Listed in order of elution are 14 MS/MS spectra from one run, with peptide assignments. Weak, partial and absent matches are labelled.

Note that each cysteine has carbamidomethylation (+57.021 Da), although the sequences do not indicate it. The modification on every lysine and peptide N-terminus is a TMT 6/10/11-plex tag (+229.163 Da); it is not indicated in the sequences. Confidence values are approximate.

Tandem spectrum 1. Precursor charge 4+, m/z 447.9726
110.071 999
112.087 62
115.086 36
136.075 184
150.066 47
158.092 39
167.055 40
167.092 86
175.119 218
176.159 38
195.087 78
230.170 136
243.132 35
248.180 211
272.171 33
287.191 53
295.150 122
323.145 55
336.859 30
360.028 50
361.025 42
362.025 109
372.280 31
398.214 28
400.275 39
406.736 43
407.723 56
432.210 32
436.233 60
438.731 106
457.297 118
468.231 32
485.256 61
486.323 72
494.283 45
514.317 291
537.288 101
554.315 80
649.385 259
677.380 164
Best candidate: GLGGYHGAGHPS[Phospho]GRR isolated at M+1 0.99
Peak identities:
110.071 999 Imm-H
112.087 62 Imm-R-NH3
115.086 36 n/a
136.075 184 Imm-Y
150.066 47 n/a
158.092 39 y(1)-NH3
167.055 40 n/a
167.092 86 int(HG-CO)
175.119 218 y(1)
176.159 38 n/a
195.087 78 int(HG)
230.170 136 cleaved tag
243.132 35 n/a
248.180 211 n/a
272.171 33 n/a
287.191 53 b(1)
295.150 122 n/a
323.145 55 int(HGAG)
336.859 30 n/a
360.028 50 n/a
361.025 42 n/a
362.025 109 n/a
372.280 31 a(2)
398.214 28 n/a
400.275 39 b(2)
406.736 43 n/a
407.723 56 b(6)++
432.210 32 n/a
436.233 60 b(7)++
438.731 106 y(9)-H3PO4++
457.297 118 b(3)
468.231 32 n/a
485.256 61 n/a
486.323 72 a(4)
494.283 45 n/a
514.317 291 b(4)
537.288 101 n/a
554.315 80 y(5)-H3PO4
649.385 259 a(5)
677.380 164 b(5)

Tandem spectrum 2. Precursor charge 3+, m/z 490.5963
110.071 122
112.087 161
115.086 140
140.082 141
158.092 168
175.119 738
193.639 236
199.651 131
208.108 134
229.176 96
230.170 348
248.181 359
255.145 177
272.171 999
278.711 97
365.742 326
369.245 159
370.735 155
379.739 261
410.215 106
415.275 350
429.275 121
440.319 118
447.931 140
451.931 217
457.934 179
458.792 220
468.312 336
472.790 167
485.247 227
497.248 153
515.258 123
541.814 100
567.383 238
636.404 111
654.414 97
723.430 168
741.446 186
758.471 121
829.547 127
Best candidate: RVVSSVSSS[Phospho]PR 0.90; RVVSSVSS[Phospho]SPR 0.05
Peak identities for the first candidate:
110.071 122 n/a
112.087 161 Imm-R-NH3
115.086 140 n/a
140.082 141 n/a
158.092 168 y(1)-NH3
175.119 738 y(1)
193.639 236 b(1)++
199.651 131 n/a
208.108 134 n/a
229.176 96 n/a
230.170 348 cleaved tag
248.181 359 n/a
255.145 177 y(2)-NH3
272.171 999 y(2)
278.711 97 n/a
365.742 326 n/a
369.245 159 n/a
370.735 155 b(5)-H2O++
379.739 261 b(5)++
410.215 106 n/a
415.275 350 n/a
429.275 121 b(6)++
440.319 118 n/a
447.931 140 n/a
451.931 217 n/a
457.934 179 parent-H3PO4+++
458.792 220 n/a
468.312 336 b(2)-NH3
472.790 167 b(7)++
485.247 227 n/a
497.248 153 n/a
515.258 123 y(5)-H3PO4
541.814 100 n/a
567.383 238 b(3)-NH3
636.404 111 n/a
654.414 97 b(4)-NH3
723.430 168 n/a
741.446 186 b(5)-NH3
758.471 121 b(5)
829.547 127 n/a

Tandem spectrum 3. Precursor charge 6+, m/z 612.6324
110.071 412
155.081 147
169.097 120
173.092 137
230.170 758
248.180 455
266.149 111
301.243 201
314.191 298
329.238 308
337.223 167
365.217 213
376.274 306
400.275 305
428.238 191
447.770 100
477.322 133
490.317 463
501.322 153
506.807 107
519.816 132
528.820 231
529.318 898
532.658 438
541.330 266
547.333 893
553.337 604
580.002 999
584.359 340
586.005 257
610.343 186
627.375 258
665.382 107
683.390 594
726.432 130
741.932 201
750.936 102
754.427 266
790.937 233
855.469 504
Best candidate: ARVAEPGAEATSSTGEES[Phospho]GSEHPPAVPMHNK isolated at M+2 0.10; ARVAEPGAEATS[Phospho]STGEESGSEHPPAVPMHNK isolated at M+2 0.10; ARVAEPGAEATSS[Phospho]TGEESGSEHPPAVPMHNK isolated at M+2 0.10; ARVAEPGAEATSSTGEESGS[Phospho]EHPPAVPMHNK isolated at M+2 0.10
Peak identities for the first candidate:
110.071 412 Imm-H
155.081 147 n/a
169.097 120 n/a
173.092 137 n/a
230.170 758 cleaved tag
248.180 455 n/a
266.149 111 int(PPA)
301.243 201 n/a
314.191 298 y(3)++
329.238 308 n/a
337.223 167 n/a
365.217 213 int(PPAV)
376.274 306 y(1)
400.275 305 n/a
428.238 191 y(5)++
447.770 100 n/a
477.322 133 n/a
490.317 463 y(2)
501.322 153 n/a
506.807 107 n/a
519.816 132 n/a
528.820 231 n/a
529.318 898 n/a
532.658 438 n/a
541.330 266 n/a
547.333 893 n/a
553.337 604 n/a
580.002 999 n/a
584.359 340 n/a
586.005 257 n/a
610.343 186 y(9)++
627.375 258 y(3)
665.382 107 n/a
683.390 594 n/a
726.432 130 n/a
741.932 201 n/a
750.936 102 n/a
754.427 266 n/a
790.937 233 n/a
855.469 504 y(5)

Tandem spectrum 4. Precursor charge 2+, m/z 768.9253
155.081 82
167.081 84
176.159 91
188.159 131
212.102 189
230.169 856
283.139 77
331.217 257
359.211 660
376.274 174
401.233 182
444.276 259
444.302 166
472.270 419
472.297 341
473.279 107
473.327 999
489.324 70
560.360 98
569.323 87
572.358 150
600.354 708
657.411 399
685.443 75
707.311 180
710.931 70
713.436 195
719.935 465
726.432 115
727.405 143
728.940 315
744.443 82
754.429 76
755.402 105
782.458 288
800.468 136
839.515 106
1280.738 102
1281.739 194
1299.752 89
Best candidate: EIQIS[Phospho]PSPK 0.98
Peak identities:
155.081 82 n/a
167.081 84 n/a
176.159 91 n/a
188.159 131 n/a
212.102 189 n/a
230.169 856 cleaved tag
283.139 77 n/a
331.217 257 a(1)
359.211 660 b(1)
376.274 174 y(1)
401.233 182 n/a
444.276 259 n/a
444.302 166 a(2)
472.270 419 n/a
472.297 341 b(2)
473.279 107 n/a
473.327 999 y(2)
489.324 70 n/a
560.360 98 y(3)
569.323 87 n/a
572.358 150 a(3)
600.354 708 b(3)
657.411 399 y(4)
685.443 75 a(4)
707.311 180 n/a
710.931 70 n/a
713.436 195 b(4)
719.935 465 parent-H3PO4++
726.432 115 y(5)-H3PO4
727.405 143 n/a
728.940 315 n/a
744.443 82 n/a
754.429 76 n/a
755.402 105 n/a
782.458 288 b(5)-H3PO4
800.468 136 n/a
839.515 106 y(6)-H3PO4
1280.738 102 n/a
1281.739 194 n/a
1299.752 89 n/a

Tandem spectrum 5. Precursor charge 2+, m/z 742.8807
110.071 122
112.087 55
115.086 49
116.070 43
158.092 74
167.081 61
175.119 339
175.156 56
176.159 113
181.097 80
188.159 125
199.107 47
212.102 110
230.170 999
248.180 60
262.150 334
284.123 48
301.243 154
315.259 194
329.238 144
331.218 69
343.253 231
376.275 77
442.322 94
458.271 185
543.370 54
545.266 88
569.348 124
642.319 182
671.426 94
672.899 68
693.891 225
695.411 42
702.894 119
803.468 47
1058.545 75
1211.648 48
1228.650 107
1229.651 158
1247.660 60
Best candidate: VLTQMGS[Phospho]PSVR isolated at M+1 0.85
Peak identities:
110.071 122 n/a
112.087 55 Imm-R-NH3
115.086 49 n/a
116.070 43 n/a
158.092 74 y(1)-NH3
167.081 61 n/a
175.119 339 y(1)
175.156 56 n/a
176.159 113 n/a
181.097 80 n/a
188.159 125 n/a
199.107 47 n/a
212.102 110 n/a
230.170 999 cleaved tag
248.180 60 n/a
262.150 334 n/a
284.123 48 n/a
301.243 154 a(1)
315.259 194 n/a
329.238 144 b(1)
331.218 69 n/a
343.253 231 n/a
376.275 77 n/a
442.322 94 b(2)
458.271 185 y(4)
543.370 54 b(3)
545.266 88 n/a
569.348 124 n/a
642.319 182 n/a
671.426 94 b(4)
672.899 68 n/a
693.891 225 n/a
695.411 42 n/a
702.894 119 n/a
803.468 47 n/a
1058.545 75 n/a
1211.648 48 n/a
1228.650 107 n/a
1229.651 158 n/a
1247.660 60 n/a

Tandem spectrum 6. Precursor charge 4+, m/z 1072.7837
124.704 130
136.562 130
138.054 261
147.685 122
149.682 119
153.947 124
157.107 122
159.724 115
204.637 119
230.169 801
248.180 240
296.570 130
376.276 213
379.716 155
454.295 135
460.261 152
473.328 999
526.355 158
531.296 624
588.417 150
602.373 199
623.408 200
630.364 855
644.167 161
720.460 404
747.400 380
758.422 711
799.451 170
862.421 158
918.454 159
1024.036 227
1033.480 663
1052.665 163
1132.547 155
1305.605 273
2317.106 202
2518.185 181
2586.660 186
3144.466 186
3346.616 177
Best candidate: ETAVQCDVGDLQPPPAKPAS[Phospho]PAQVQSSQDGGCPK isolated at M+1 0.40; ETAVQCDVGDLQPPPAKPASPAQVQS[Phospho]SQDGGCPK isolated at M+1 0.25; ETAVQCDVGDLQPPPAKPASPAQVQSS[Phospho]QDGGCPK isolated at M+1 0.20
Peak identities for the first candidate:
124.704 130 n/a
136.562 130 n/a
138.054 261 n/a
147.685 122 n/a
149.682 119 n/a
153.947 124 n/a
157.107 122 n/a
159.724 115 n/a
204.637 119 n/a
230.169 801 cleaved tag
248.180 240 n/a
296.570 130 n/a
376.276 213 y(1)
379.716 155 n/a
454.295 135 n/a
460.261 152 b(2)
473.328 999 y(2)
526.355 158 int(PAK)
531.296 624 b(3)
588.417 150 n/a
602.373 199 a(4)
623.408 200 int(PPAK)
630.364 855 b(4)
644.167 161 n/a
720.460 404 int(PPPAK)
747.400 380 y(5)
758.422 711 b(5)
799.451 170 n/a
862.421 158 y(6)
918.454 159 b(6)
1024.036 227 n/a
1033.480 663 b(7)
1052.665 163 n/a
1132.547 155 b(8)
1305.605 273 n/a
2317.106 202 n/a
2518.185 181 n/a
2586.660 186 n/a
3144.466 186 n/a
3346.616 177 n/a

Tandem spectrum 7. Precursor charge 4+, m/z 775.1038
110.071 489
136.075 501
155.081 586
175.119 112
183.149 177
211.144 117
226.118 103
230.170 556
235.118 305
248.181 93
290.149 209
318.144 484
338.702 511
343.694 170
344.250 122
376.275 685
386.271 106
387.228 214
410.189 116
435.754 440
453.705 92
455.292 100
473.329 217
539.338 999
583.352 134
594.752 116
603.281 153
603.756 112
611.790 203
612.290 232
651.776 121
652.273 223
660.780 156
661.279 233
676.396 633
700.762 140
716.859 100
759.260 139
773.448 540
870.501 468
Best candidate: RS[Phospho]QS[Phospho]S[Phospho]SQGDNPLAPGYLPPHYK 0.20; RS[Phospho]QSS[Phospho]S[Phospho]QGDNPLAPGYLPPHYK 0.15; RS[Phospho]QS[Phospho]SS[Phospho]QGDNPLAPGYLPPHYK 0.15; RSQS[Phospho]S[Phospho]S[Phospho]QGDNPLAPGYLPPHYK 0.10
Peak identities for the first candidate:
110.071 489 Imm-H
136.075 501 Imm-Y
155.081 586 int(PG)
175.119 112 n/a
183.149 177 int(PL-CO)
211.144 117 int(PL)
226.118 103 int(APG)
230.170 556 cleaved tag
235.118 305 int(PH)
248.181 93 n/a
290.149 209 n/a
318.144 484 int(PGY)
338.702 511 y(3)++
343.694 170 n/a
344.250 122 n/a
376.275 685 y(1)
386.271 106 b(1)
387.228 214 y(4)++
410.189 116 n/a
435.754 440 y(5)++
453.705 92 n/a
455.292 100 b(2)-H3PO4
473.329 217 n/a
539.338 999 y(2)
583.352 134 b(3)-H3PO4
594.752 116 n/a
603.281 153 n/a
603.756 112 n/a
611.790 203 n/a
612.290 232 n/a
651.776 121 n/a
652.273 223 n/a
660.780 156 n/a
661.279 233 n/a
676.396 633 y(3)
700.762 140 n/a
716.859 100 n/a
759.260 139 n/a
773.448 540 y(4)
870.501 468 y(5)

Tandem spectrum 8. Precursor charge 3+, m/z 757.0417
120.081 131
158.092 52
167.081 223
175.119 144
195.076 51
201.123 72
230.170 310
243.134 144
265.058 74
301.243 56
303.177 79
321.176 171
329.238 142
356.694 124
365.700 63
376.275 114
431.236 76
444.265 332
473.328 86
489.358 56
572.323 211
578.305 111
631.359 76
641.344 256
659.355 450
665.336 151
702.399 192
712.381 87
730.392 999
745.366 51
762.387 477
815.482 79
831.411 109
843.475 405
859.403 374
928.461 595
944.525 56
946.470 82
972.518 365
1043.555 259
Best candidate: VN[Deamidated]QS[Phospho]ALEAVTPSPSFQQR 0.90
Peak identities:
120.081 131 Imm-F
158.092 52 y(1)-NH3
167.081 223 n/a
175.119 144 y(1)
195.076 51 n/a
201.123 72 int(VT)
230.170 310 cleaved tag
243.134 144 int(LE)
265.058 74 n/a
301.243 56 a(1)
303.177 79 y(2)
321.176 171 n/a
329.238 142 b(1)
356.694 124 n/a
365.700 63 n/a
376.275 114 n/a
431.236 76 y(3)
444.265 332 b(2)
473.328 86 n/a
489.358 56 n/a
572.323 211 b(3)
578.305 111 y(4)
631.359 76 n/a
641.344 256 b(4)-H3PO4
659.355 450 n/a
665.336 151 y(5)
702.399 192 n/a
712.381 87 b(5)-H3PO4
730.392 999 n/a
745.366 51 y(6)-NH3
762.387 477 y(6)
815.482 79 n/a
831.411 109 y(7)-H2O
843.475 405 n/a
859.403 374 n/a
928.461 595 y(8)-H2O
944.525 56 n/a
946.470 82 y(8)
972.518 365 n/a
1043.555 259 n/a

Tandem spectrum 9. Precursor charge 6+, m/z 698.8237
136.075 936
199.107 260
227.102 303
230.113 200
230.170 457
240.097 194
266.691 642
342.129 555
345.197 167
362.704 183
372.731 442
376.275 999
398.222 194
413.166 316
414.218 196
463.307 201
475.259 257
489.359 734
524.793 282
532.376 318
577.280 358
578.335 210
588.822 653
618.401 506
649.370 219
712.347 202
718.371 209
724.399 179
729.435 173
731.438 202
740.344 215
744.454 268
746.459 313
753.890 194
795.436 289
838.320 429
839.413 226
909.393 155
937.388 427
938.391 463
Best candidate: M[Oxidation]LPHAPGVQMQAIPEDAIPEES[Phospho]GDEDEDDPDKR isolated at M+2 0.90
Peak identities:
136.075 936 n/a
199.107 260 n/a
227.102 303 n/a
230.113 200 n/a
230.170 457 cleaved tag
240.097 194 n/a
266.691 642 y(2)++
342.129 555 int(PED)
345.197 167 n/a
362.704 183 b(4)++
372.731 442 y(4)++
376.275 999 n/a
398.222 194 b(5)++
413.166 316 int(PEDA)
414.218 196 n/a
463.307 201 n/a
475.259 257 b(7)++
489.359 734 n/a
524.793 282 b(8)++
532.376 318 y(2)
577.280 358 n/a
578.335 210 n/a
588.822 653 b(9)++
618.401 506 n/a
649.370 219 n/a
712.347 202 n/a
718.371 209 b(11)++
724.399 179 b(4)
729.435 173 n/a
731.438 202 b(5)-CH4SO
740.344 215 n/a
744.454 268 y(4)
746.459 313 n/a
753.890 194 b(12)++
795.436 289 b(5)
838.320 429 n/a
839.413 226 n/a
909.393 155 n/a
937.388 427 n/a
938.391 463 n/a

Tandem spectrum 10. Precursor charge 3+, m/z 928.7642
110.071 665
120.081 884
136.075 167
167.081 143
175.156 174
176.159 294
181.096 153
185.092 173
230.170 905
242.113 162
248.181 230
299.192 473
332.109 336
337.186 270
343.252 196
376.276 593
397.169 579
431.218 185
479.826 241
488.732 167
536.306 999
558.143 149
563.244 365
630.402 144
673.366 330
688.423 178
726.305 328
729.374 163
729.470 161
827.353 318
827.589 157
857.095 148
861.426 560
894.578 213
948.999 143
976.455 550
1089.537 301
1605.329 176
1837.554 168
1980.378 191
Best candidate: S[Phospho]PSYTNDSTATFIIDGMHCK isolated at M+1 0.80; S[Phospho]PSYTN[Deamidated]DSTATFIIDGMHCK 0.10
Peak identities for the first candidate:
110.071 665 Imm-H
120.081 884 Imm-F
136.075 167 Imm-Y
167.081 143 int(PS-H2O)
175.156 174 n/a
176.159 294 n/a
181.096 153 n/a
185.092 173 int(PS)
230.170 905 cleaved tag
242.113 162 n/a
248.181 230 n/a
299.192 473 n/a
332.109 336 n/a
337.186 270 y(3)++
343.252 196 n/a
376.276 593 y(1)
397.169 579 b(1)
431.218 185 y(5)++
479.826 241 n/a
488.732 167 y(6)++
536.306 999 y(2)
558.143 149 n/a
563.244 365 b(3)-H2O
630.402 144 n/a
673.366 330 y(3)
688.423 178 n/a
726.305 328 b(4)-H2O
729.374 163 n/a
729.470 161 n/a
827.353 318 b(5)-H2O
827.589 157 n/a
857.095 148 n/a
861.426 560 y(5)
894.578 213 n/a
948.999 143 n/a
976.455 550 y(6)
1089.537 301 y(7)
1605.329 176 n/a
1837.554 168 n/a
1980.378 191 n/a

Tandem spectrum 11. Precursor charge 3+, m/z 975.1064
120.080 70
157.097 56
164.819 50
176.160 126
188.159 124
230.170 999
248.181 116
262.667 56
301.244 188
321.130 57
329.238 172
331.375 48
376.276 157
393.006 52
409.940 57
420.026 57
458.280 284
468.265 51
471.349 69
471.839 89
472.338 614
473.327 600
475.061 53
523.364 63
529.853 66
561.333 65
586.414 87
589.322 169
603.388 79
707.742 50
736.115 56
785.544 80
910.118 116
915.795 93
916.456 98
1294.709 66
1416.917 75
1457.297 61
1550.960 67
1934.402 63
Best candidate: VEMY[Phospho]S[Phospho]GSDDDDDFN[Deamidated]KLPK 0.75; VEMYS[Phospho]GS[Phospho]DDDDDFNKLPK isolated at M+1 0.05
Peak identities for the first candidate:
120.080 70 Imm-F
157.097 56 n/a
164.819 50 n/a
176.160 126 n/a
188.159 124 n/a
230.170 999 cleaved tag
248.181 116 n/a
262.667 56 n/a
301.244 188 a(1)
321.130 57 n/a
329.238 172 b(1)
331.375 48 n/a
376.276 157 y(1)
393.006 52 n/a
409.940 57 n/a
420.026 57 n/a
458.280 284 b(2)
468.265 51 n/a
471.349 69 int(KL)
471.839 89 n/a
472.338 614 y(4)++
473.327 600 y(2)
475.061 53 n/a
523.364 63 n/a
529.853 66 y(5)++
561.333 65 a(3)
586.414 87 y(3)
589.322 169 b(3)
603.388 79 y(6)++
707.742 50 n/a
736.115 56 n/a
785.544 80 n/a
910.118 116 n/a
915.795 93 n/a
916.456 98 n/a
1294.709 66 n/a
1416.917 75 n/a
1457.297 61 n/a
1550.960 67 n/a
1934.402 63 n/a

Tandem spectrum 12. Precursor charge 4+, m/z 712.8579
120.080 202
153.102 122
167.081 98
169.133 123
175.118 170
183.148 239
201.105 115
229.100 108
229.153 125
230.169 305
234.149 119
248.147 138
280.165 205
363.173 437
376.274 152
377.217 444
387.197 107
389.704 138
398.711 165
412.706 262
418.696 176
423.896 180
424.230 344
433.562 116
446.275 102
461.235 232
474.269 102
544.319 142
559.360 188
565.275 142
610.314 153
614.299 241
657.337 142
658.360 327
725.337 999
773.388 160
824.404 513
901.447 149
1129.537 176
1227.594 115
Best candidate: AGHDDVPPLS[Phospho]PLLPPMQN[Deamidated]NQIQR isolated at M+1 0.80; AGHDDVPPLS[Phospho]PLLPPMQNN[Deamidated]QIQR isolated at M+1 0.10
Peak identities for the first candidate:
120.080 202 n/a
153.102 122 n/a
167.081 98 n/a
169.133 123 n/a
175.118 170 y(1)
183.148 239 n/a
201.105 115 int(PM-CO)
229.100 108 int(PM)
229.153 125 n/a
230.169 305 cleaved tag
234.149 119 n/a
248.147 138 b(3)++
280.165 205 n/a
363.173 437 b(5)++
376.274 152 n/a
377.217 444 n/a
387.197 107 y(6)++
389.704 138 n/a
398.711 165 n/a
412.706 262 b(6)++
418.696 176 n/a
423.896 180 n/a
424.230 344 n/a
433.562 116 n/a
446.275 102 n/a
461.235 232 b(7)++
474.269 102 n/a
544.319 142 y(4)
559.360 188 n/a
565.275 142 y(9)++
610.314 153 b(4)
614.299 241 n/a
657.337 142 n/a
658.360 327 y(5)
725.337 999 b(5)
773.388 160 y(6)
824.404 513 b(6)
901.447 149 y(7)
1129.537 176 y(9)
1227.594 115 n/a

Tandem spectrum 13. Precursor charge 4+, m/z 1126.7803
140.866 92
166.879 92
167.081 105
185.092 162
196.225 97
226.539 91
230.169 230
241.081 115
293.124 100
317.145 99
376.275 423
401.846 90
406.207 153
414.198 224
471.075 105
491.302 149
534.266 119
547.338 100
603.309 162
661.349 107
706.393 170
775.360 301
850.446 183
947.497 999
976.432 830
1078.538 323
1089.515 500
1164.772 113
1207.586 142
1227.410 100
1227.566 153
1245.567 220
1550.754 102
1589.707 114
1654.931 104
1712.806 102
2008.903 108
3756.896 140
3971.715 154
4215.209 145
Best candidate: NQMGDSNISS[Phospho]PGLQPSTQLSNLGSTETLEEMPSGSQDK isolated at M+1 0.55; NQMGDSNIS[Phospho]SPGLQPSTQLSNLGSTETLEEMPSGSQDK isolated at M+1 0.10; NQMGDSNISSPGLQPS[Phospho]TQLSNLGSTETLEEMPSGSQDK isolated at M+1 0.05; NQMGDSNISSPGLQPSTQLS[Phospho]NLGSTETLEEMPSGSQDK isolated at M+1 0.05
Peak identities for the first candidate:
140.866 92 n/a
166.879 92 n/a
167.081 105 int(PS-H2O)
185.092 162 int(PS)
196.225 97 n/a
226.539 91 n/a
230.169 230 cleaved tag
241.081 115 n/a
293.124 100 n/a
317.145 99 int(STQ)
376.275 423 y(1)
401.846 90 n/a
406.207 153 n/a
414.198 224 int(QPST)
471.075 105 n/a
491.302 149 y(2)
534.266 119 n/a
547.338 100 n/a
603.309 162 b(3)
661.349 107 n/a
706.393 170 y(4)
775.360 301 b(5)
850.446 183 y(6)
947.497 999 y(7)
976.432 830 b(7)
1078.538 323 y(8)
1089.515 500 b(8)
1164.772 113 n/a
1207.586 142 y(9)
1227.410 100 n/a
1227.566 153 n/a
1245.567 220 b(10)-H3PO4
1550.754 102 y(12)
1589.707 114 n/a
1654.931 104 n/a
1712.806 102 n/a
2008.903 108 n/a
3756.896 140 n/a
3971.715 154 n/a
4215.209 145 n/a

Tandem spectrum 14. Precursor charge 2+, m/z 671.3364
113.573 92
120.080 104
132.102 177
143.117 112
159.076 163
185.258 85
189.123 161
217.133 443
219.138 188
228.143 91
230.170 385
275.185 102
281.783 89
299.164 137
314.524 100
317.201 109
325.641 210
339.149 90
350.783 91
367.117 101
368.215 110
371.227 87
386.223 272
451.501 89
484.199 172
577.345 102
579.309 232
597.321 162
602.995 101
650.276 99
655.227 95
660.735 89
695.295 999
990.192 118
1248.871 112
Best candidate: SS[Phospho]PNPFITGL 0.98
Peak identities:
113.573 92 n/a
120.080 104 Imm-F
132.102 177 y(1)
143.117 112 n/a
159.076 163 n/a
185.258 85 n/a
189.123 161 y(2)
217.133 443 n/a
219.138 188 n/a
228.143 91 n/a
230.170 385 cleaved tag
275.185 102 n/a
281.783 89 n/a
299.164 137 n/a
314.524 100 n/a
317.201 109 b(1)
325.641 210 n/a
339.149 90 n/a
350.783 91 n/a
367.117 101 n/a
368.215 110 n/a
371.227 87 n/a
386.223 272 b(2)-H3PO4
451.501 89 n/a
484.199 172 b(2)
577.345 102 n/a
579.309 232 n/a
597.321 162 b(4)-H3PO4
602.995 101 n/a
650.276 99 n/a
655.227 95 n/a
660.735 89 n/a
695.295 999 b(4)
990.192 118 n/a
1248.871 112 n/a

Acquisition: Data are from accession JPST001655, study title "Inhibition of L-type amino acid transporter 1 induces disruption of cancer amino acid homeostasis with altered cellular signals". The sample is from Homo sapiens. Conditions of this sample: material: biliary tract cancer cells; strain: KKU-100; time: 30 min; extract: Fe(III)-IMAC phosphopeptide enrichment. The digestion used trypsin. For these measurements the instrument was Q Exactive.